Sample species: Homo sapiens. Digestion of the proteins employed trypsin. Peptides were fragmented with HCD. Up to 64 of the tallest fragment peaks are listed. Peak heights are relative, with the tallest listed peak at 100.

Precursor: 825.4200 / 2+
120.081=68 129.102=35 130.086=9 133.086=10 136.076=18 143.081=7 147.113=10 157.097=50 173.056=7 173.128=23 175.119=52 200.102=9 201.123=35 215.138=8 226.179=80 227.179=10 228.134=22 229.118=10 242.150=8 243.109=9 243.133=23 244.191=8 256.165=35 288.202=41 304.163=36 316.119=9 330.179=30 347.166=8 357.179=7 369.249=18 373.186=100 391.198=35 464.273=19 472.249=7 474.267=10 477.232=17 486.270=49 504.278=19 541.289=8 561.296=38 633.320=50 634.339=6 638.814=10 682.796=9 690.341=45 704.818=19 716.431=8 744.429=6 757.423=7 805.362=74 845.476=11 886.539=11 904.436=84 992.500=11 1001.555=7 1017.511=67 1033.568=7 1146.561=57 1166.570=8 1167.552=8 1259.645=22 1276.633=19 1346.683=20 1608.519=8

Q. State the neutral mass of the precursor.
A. 1648.825 Da, i.e. (m/z − 1.00728) × 2.

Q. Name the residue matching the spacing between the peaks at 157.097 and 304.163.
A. The interval measures 147.066 and matches phenylalanine (F), residue mass 147.068.

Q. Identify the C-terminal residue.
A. Arginine, i.e. R.

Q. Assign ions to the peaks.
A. 175.119 -> y1+; 288.202 -> y2+; 474.267 -> y4+; 561.296 -> y5+; 690.341 -> y6+; 805.362 -> y7+; 904.436 -> y8+; 1017.511 -> y9+; 1146.561 -> y10+; 1259.645 -> y11+; 1346.683 -> y12+; 157.097 -> b1+; 304.163 -> b2+; 391.198 -> b3+; 504.278 -> b4+; 633.320 -> b5+; 845.476 -> b7+; 373.186 -> b3-H2O+; 486.270 -> b4-H2O+; 129.102 -> a1+; 173.128 -> int SL-CO; 201.123 -> int SL; 215.138 -> int LE-CO; 243.133 -> int LE; 477.232 -> int FSLE; 120.081 -> imm(F)

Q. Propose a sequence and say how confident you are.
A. {"[Carbamyl]-LFSLELVDESGEIR": "99%"}

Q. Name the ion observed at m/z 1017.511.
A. Ion: y9+. m/z: 1017.511. Corresponds to the last 9 residues (LVDESGEIR), charge 1+.

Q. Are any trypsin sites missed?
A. Zero.

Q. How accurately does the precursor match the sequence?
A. The theoretical m/z is 825.4227, which gives an error of -3.3 ppm.

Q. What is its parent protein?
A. Replication protein A 70 kDa DNA-binding subunit (RPA1, P27694), residues 221 to 234.